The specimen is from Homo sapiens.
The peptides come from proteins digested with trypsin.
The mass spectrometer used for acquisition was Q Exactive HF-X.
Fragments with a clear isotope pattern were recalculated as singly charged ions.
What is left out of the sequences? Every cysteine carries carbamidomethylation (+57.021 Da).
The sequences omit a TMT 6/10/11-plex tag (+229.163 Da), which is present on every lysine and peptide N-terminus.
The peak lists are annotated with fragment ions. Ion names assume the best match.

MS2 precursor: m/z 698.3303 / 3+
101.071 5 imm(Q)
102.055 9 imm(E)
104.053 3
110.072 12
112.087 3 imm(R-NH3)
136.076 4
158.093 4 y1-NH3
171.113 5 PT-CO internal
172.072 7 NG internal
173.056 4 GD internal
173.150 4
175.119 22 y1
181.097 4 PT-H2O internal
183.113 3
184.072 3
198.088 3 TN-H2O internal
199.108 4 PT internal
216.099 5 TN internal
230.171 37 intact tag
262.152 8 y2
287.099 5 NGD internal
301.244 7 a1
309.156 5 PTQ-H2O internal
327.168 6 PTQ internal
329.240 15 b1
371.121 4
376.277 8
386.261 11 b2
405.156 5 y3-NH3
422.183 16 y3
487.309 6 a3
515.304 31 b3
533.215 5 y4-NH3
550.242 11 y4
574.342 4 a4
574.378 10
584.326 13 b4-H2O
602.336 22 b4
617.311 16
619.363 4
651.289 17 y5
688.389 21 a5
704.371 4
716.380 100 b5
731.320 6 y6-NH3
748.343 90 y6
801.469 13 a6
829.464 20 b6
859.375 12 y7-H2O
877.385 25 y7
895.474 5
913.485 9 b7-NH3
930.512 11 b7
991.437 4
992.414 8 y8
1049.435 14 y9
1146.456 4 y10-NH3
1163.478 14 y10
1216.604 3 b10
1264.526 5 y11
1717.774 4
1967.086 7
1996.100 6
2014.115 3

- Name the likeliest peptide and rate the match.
  VGESNLTNGDEPTQCSR (very strong, 99%)

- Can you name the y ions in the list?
  y1, y2, y3, y4, y5, y6, y7, y8, y9, y10 and y11.

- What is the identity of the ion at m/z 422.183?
  At m/z 422.183 the ion is y3, which denotes the last 3 residues (CSR), charge 1+.

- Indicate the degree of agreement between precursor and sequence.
  The expected m/z is 698.3304, making the error -0.2 ppm.